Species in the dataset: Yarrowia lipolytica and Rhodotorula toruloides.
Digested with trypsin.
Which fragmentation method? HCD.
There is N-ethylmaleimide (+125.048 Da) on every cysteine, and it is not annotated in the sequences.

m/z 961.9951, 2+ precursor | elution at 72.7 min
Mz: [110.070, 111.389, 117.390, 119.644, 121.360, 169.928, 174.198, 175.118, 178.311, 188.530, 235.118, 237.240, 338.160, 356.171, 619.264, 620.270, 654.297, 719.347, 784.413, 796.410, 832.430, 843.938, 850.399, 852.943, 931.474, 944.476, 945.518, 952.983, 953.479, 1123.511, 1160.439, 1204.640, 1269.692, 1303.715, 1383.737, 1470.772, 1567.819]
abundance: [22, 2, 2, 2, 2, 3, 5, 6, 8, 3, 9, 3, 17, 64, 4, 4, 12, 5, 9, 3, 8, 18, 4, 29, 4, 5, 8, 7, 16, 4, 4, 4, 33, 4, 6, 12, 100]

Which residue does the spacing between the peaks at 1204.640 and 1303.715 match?
The gap comes to 99.075. The residue that fits is valine (V), residue mass 99.068.

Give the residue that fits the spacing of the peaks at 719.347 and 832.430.
Measured gap 113.083 versus residue mass 113.084: a match to leucine or isoleucine (L/I).

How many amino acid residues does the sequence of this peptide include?
Number of residues: 17.

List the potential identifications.
1. AFHPSNPNLLLVGSWDR, very high

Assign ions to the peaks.
imm(H) (110.070), y1 (175.118), int. HP (235.118), b3-H2O (338.160), b3 (356.171), b6 (654.297), y6 (719.347), y14²⁺ (784.413), y7 (832.430), y15-H2O²⁺ (843.938), y15²⁺ (852.943), y8 (945.518), prec-H2O²⁺ (952.983), prec-NH3²⁺ (953.479), b11 (1204.640), y11 (1269.692), b12 (1303.715), y12 (1383.737), y13 (1470.772), y14 (1567.819)

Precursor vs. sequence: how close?
Computed m/z 961.9972, giving -2.2 ppm error.

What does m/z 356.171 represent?
The signal at m/z 356.171 corresponds to b3, namely the first 3 residues (AFH), charge 1+.

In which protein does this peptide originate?
RHTO0S13e04346g1_1 (RHTO0S_13e04346g, A0A061BAL4, Rhodotorula toruloides), residues 20 to 36 (other genes whose proteins hold it: 2).